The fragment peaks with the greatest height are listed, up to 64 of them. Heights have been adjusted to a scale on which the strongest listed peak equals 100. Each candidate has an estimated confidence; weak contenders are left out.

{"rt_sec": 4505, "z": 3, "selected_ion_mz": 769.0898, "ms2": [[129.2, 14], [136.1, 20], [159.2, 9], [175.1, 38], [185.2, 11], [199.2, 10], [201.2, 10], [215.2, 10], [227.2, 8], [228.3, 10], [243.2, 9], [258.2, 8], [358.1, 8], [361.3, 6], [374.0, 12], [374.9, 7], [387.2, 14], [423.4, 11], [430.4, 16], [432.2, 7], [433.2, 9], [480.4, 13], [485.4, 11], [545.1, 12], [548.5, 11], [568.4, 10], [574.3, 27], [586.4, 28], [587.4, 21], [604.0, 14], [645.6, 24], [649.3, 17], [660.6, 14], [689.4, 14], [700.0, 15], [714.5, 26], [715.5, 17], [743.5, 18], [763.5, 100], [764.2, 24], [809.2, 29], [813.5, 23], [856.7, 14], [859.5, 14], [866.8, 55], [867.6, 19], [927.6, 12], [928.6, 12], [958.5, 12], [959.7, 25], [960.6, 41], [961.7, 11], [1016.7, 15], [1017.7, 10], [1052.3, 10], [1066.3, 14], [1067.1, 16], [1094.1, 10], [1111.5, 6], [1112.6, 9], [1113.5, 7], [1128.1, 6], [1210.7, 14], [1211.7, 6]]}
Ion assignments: 175.1 (y1+ +R), 387.2 (y3+ +LV), 743.5 (y6+ +LNE), 856.7 (y7+ +I), 485.4 (y8++ +L), 1210.7 (y11+ +GAL), 809.2 (y14++ +RIH), 866.8 (y15++ +D), 574.3 (b5+), 689.4 (b6+ +D), 423.4 (b7++ +R), 958.5 (b8+ +I), 548.5 (b9++ +H), 1016.7 (b18++), 1066.3 (b19++ +V), 763.5 (p-H2O+++), 1211.7 (y11+ iso1)
Rank 1: GMNRDDRIHGALLILNELVR, probability 99%
PTMs: none
Molecular formula: C98H169N33O29S
Theoretical neutral mass: 2304.2485 Da
Share of listed intensity explained: 38%
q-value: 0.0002
Protein match: Serine/threonine-protein kinase mTOR (MTOR, P42345)
Order not fixed by the main ion series: G1-D5, G10-L12, L15-E17

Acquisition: The sample was taken from Homo sapiens. Experimental condition: strain: HEK; material: cell lysate; extract: GFP-Trap immunoprecipitation, on-bead trypsin/LysC digest; time: 2 days after transfection. The proteins underwent trypsin digestion. How were the spectra acquired? On Orbitrap Fusion, using HCD. MS2 resolution: low (0.5 m/z tolerance).